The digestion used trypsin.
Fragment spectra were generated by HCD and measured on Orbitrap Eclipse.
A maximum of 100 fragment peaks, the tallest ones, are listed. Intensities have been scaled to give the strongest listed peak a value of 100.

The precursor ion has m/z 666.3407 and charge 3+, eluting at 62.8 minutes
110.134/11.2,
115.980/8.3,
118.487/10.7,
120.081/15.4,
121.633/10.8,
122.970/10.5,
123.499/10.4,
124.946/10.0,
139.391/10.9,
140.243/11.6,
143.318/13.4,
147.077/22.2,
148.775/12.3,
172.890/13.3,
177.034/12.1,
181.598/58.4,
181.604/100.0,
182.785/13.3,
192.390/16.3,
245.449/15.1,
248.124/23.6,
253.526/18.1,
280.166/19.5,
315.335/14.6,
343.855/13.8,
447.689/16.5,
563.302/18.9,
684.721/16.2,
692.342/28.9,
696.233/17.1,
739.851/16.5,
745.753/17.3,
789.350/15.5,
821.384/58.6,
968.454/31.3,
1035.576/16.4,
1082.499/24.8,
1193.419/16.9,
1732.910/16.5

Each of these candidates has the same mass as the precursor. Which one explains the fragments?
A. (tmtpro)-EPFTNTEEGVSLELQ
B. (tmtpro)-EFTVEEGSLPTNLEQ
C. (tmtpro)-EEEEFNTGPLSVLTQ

C, that is, (tmtpro)-EEEEFNTGPLSVLTQ. Counting the matched b and y ions gives 1 for A, 1 for B and 7 for C.

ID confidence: 99%
Peaks accounted for:
imm. F 120.081
y1 147.077
y2 248.124
b2 563.302
b3 692.342
b4 821.384
b5 968.454
b6 1082.499